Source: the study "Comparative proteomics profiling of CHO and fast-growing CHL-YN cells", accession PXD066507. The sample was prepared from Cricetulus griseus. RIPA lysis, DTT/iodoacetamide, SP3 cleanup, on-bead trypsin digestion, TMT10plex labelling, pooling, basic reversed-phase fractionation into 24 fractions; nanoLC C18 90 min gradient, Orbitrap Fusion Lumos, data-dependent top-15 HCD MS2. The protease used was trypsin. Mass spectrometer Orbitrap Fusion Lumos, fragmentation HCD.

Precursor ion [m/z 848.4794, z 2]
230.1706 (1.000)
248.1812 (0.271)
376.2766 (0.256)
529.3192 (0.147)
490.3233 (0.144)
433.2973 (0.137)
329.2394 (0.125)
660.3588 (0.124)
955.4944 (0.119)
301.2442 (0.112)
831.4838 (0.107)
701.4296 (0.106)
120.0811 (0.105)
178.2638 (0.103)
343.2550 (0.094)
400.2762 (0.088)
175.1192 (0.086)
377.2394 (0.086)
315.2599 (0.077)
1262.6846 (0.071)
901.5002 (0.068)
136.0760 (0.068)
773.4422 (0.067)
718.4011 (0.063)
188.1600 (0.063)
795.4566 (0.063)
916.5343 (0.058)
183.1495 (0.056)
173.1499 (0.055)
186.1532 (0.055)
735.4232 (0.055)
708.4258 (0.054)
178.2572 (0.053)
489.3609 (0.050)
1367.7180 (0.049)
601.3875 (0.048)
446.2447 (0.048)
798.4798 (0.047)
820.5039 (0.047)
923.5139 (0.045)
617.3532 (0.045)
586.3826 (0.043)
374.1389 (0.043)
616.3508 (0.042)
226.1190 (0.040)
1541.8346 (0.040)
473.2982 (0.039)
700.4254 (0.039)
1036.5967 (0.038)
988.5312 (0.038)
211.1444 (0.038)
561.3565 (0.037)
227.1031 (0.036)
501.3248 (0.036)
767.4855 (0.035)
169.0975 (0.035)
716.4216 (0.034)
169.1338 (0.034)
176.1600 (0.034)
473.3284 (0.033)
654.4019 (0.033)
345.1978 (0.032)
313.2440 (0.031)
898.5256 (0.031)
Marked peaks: y1+ +K[+229.1629] (376.2766), y2+ +G (433.2973), y3+ +Q (561.3565), y4+ +F (708.4258), y5+ +S (795.4566), y6+ +Q (923.5139), y7+ +L (1036.5967), y10+ +AEM (1367.7180), b1+ +[+229.1629]-V (329.2394), b2+ +A (400.2762), b3+ +E (529.3192), b4+ +M (660.3588), b5+ +L (773.4422), b6+ +Q (901.5002), b7+ +S (988.5312), a1+ (301.2442), a3+ (501.3248), imm F (120.0811), whole tag (230.1706)
ID: [+229.1629]-VAEMLQSFQGK[+229.1629], probability 99%
Modified residues: a TMT 6/10/11-plex tag on the N-terminus and a TMT 6/10/11-plex tag on K11 | Chemical formula: C70[13C]8H128N16[15N]2O21S | Precursor error: +0.7 ppm | Intensity explained: 48% | Bond coverage: 10 of 10 | Species: Cricetulus griseus | Precursor neutral mass: 1694.944 Da | Order taken from the database: none